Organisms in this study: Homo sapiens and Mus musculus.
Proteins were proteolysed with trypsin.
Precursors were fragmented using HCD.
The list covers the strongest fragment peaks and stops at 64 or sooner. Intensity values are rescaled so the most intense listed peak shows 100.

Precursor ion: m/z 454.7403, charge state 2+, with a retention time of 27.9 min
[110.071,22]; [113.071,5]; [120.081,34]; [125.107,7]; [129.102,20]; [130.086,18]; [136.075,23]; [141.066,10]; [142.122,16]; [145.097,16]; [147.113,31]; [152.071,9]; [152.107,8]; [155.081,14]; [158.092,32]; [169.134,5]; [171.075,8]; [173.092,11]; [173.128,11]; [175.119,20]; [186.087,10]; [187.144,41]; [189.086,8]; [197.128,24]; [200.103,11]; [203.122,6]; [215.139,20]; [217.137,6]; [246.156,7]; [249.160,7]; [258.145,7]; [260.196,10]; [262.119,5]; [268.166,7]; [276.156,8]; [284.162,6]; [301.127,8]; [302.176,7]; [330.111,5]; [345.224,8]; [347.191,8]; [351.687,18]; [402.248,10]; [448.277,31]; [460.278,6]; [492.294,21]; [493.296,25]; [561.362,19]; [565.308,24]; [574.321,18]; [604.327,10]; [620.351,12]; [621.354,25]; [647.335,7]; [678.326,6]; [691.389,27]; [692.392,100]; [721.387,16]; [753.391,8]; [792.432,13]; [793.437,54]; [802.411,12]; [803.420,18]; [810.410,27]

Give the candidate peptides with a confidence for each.
ESMISTIK, probability 99%

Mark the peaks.
129.102 (y1-H2O) | 130.086 (y1-NH3) | 147.113 (y1) | 189.086 (a2) | 260.196 (y2) | 330.111 (b3-H2O) | 448.277 (y4) | 561.362 (y5)
Likely co-fragmented peptide: LTAQFVAR, charge 2, m/z 453.26; its peaks: 175.119 (y1) | 215.139 (b2) | 246.156 (y2) | 345.224 (y3) | 492.294 (y4) | 620.351 (y5) | 691.389 (y6) | 792.432 (y7)